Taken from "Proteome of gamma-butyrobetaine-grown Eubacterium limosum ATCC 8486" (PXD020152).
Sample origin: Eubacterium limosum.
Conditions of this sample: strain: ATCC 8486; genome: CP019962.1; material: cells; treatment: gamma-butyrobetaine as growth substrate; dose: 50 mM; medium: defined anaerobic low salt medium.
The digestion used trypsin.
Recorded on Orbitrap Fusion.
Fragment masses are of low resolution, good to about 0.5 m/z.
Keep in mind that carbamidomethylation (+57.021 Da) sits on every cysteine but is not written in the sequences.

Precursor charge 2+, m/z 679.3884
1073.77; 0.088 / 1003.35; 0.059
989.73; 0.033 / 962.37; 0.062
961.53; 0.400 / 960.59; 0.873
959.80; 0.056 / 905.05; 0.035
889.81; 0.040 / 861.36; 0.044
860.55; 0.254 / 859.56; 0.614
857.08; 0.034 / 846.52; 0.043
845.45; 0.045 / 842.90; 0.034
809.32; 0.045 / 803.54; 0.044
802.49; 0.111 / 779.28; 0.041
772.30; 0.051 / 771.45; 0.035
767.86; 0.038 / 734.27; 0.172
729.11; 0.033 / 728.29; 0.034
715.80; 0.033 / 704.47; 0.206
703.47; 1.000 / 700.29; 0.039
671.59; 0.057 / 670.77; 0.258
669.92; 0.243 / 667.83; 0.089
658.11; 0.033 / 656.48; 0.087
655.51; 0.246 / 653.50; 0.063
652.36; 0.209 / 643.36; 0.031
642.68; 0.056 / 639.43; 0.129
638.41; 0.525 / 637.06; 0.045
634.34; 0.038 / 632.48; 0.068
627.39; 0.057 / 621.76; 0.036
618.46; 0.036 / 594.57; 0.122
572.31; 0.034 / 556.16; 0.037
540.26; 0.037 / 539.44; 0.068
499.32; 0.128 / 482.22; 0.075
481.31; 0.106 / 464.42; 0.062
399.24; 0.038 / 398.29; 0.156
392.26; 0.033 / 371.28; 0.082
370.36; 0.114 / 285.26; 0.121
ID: VANITGVPTLSGTK 0.99
Calculated monoisotopic mass: 1356.7613 Da
Mass error: +0.7 ppm
Explained intensity: 70%
Bonds covered: 7 of 13
From protein: UDP-N-acetylglucosamine 1-carboxyvinyltransferase (murA, A0AAC9QS47)
Residues: 352-365
Species: Eubacterium limosum
Observed mass: 1356.762 Da
Residues whose order the peaks leave open: V1-A2, P8-L10, S11-K14
Peak assignments:
- b3+, 285.26
- a4+, 370.36
- y4+, 392.26
- b4+, 398.29
- b4+ iso1, 399.24
- b5-H2O+, 481.31
- b5+, 499.32
- b6-NH3+, 539.44
- y12++, 594.57
- b7-NH3+, 638.41
- b7-NH3+ iso1, 639.43
- b7+, 655.51
- b7+ iso1, 656.48
- prec-H2O++, 670.77
- y7+, 703.47
- y7+ iso1, 704.47
- y8+, 802.49
- y8+ iso1, 803.54
- y9+, 859.56
- y9+ iso1, 860.55
- y10+, 960.59
- y10+ iso1, 961.53
- y11+, 1073.77